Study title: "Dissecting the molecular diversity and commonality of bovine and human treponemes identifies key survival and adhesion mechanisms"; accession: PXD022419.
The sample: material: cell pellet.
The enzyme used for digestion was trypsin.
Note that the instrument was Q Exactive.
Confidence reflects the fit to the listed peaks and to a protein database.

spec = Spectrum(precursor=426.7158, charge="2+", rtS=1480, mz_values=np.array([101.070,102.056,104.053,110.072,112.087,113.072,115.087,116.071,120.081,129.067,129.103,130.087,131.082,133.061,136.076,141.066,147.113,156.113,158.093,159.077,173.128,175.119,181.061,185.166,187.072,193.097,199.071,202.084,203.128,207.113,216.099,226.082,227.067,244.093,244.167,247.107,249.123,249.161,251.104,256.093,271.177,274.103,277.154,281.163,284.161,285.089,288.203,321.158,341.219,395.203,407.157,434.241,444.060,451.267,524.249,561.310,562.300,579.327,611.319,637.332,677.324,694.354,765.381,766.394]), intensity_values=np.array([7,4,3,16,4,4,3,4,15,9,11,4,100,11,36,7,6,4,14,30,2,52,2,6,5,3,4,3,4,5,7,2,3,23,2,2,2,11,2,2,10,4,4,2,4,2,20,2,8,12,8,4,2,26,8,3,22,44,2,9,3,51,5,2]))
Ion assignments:
| m/z | ion |
|---|---|
| 101.070 | immonium Q |
| 112.087 | immonium R-NH3 |
| 131.082 | a2 |
| 136.076 | immonium Y |
| 141.066 | b2-H2O |
| 158.093 | y1-NH3 |
| 159.077 | b2 |
| 175.119 | y1 |
| 187.072 | internal AD |
| 216.099 | internal DQ-CO |
| 244.093 | internal DQ |
| 249.161 | internal YI-CO |
| 256.093 | b3-H2O |
| 271.177 | y2-NH3 |
| 274.103 | b3 |
| 277.154 | internal YI |
| 288.203 | y2 |
| 407.157 | internal DQY |
| 434.241 | y3-NH3 |
| 451.267 | y3 |
| 562.300 | y4-NH3 |
| 579.327 | y4 |
| 677.324 | y5-NH3 |
| 694.354 | y5 |
Interpretation: SADQYIR (0.99)
Calculated mass: 851.4137 Da
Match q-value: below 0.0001
Source protein: DEAD/DEAH box helicase (HMPREF9195_00207, A0AA87NS39)
Location: 381-387
Precursor neutral mass: 851.417 Da